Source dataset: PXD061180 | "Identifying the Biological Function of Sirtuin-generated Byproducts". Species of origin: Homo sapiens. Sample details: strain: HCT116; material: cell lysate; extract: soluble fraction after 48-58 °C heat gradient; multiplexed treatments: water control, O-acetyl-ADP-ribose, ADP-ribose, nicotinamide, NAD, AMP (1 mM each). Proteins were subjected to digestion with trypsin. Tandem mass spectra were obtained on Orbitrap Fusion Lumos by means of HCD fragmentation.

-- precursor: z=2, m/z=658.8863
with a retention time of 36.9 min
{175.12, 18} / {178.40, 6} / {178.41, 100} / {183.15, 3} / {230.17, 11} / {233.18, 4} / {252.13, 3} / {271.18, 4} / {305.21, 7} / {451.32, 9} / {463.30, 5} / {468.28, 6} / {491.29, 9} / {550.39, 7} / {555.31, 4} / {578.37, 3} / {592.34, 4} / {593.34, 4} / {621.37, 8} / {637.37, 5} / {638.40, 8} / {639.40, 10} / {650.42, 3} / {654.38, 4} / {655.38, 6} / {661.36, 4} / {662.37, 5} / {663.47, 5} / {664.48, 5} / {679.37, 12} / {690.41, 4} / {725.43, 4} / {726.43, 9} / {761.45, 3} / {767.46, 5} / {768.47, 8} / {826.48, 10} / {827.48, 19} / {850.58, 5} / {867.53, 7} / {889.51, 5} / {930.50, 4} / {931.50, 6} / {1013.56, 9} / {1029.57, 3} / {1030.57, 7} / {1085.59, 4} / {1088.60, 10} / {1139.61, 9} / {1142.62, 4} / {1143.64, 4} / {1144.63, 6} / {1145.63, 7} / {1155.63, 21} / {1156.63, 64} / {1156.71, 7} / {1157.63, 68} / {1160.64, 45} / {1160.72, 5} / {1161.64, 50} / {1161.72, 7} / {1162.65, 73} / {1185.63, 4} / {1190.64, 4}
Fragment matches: {"175.12": "y1+ +R", "271.18": "y5++", "638.40": "y6+ +P", "725.43": "y7+ +S", "826.48": "y8+ +T", "491.29": "b1+ +(+304.21)-W", "592.34": "b2+ +T", "679.37": "b3+ +S", "930.50": "b6+ +PPG", "1029.57": "b7+ +V", "621.37": "y6-NH3+", "661.36": "b3-H2O+", "463.30": "a1+", "305.21": "tag ion"}
Candidate peptides:
- (+304.21)-WTSPPGVIR (good)
Modifications: a TMTpro tag on the N-terminus
Elemental formula: C55[13C]7H98N14[15N]2O15
Share of listed intensity explained: 13%
Backbone bonds with an ion: 7 of 8
Species: Homo sapiens
Neutral mass: 1315.758 Da
Order not shown by the fragments: P5-G6